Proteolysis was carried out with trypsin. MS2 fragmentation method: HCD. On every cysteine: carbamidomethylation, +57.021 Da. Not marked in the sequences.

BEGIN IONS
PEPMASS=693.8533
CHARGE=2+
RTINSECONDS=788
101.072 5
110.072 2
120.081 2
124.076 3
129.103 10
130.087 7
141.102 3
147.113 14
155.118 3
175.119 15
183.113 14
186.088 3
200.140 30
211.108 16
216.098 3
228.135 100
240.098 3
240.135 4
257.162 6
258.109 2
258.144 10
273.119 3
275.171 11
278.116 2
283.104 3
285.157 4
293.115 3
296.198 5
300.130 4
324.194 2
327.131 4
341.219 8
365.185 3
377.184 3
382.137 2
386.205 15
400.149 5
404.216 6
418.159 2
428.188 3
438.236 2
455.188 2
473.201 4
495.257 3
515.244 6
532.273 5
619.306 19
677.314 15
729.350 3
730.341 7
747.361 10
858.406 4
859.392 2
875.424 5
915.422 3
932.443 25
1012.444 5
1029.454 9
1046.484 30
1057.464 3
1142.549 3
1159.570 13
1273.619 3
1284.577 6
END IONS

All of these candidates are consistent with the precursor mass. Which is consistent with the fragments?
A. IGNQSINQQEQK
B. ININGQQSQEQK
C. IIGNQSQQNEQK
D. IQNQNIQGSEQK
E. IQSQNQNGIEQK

Option B.

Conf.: very high
Interpreted peaks: immonium Q = 101.07, y1-H2O+ = 129.10, y1-NH3+ = 130.09, y1+ = 147.11, internal-GQ = 186.09, a2+ = 200.14, b2-NH3+ = 211.11, internal-QS = 216.10, b2+ = 228.14, internal-QE-H2O = 240.10, y2-H2O+ = 257.16, internal-QE = 258.11, y2-NH3+ = 258.14, y2+ = 275.17, internal-ING = 285.16, internal-NGQ = 300.13, b3-NH3+ = 324.19, b3+ = 341.22, y3-H2O+ = 386.21, y3+ = 404.22, internal-NGQQ = 428.19, b4-NH3+ = 438.24, internal-QSQE = 473.20, b5-NH3+ = 495.26, y4-NH3+ = 515.24, y4+ = 532.27, y5+ = 619.31, y6-H2O+ = 729.35, y6-NH3+ = 730.34, y6+ = 747.36, y7+ = 875.42, y8-NH3+ = 915.42, y8+ = 932.44, y9-NH3+ = 1029.45, y9+ = 1046.48, y10-NH3+ = 1142.55, y10+ = 1159.57, y11+ = 1273.62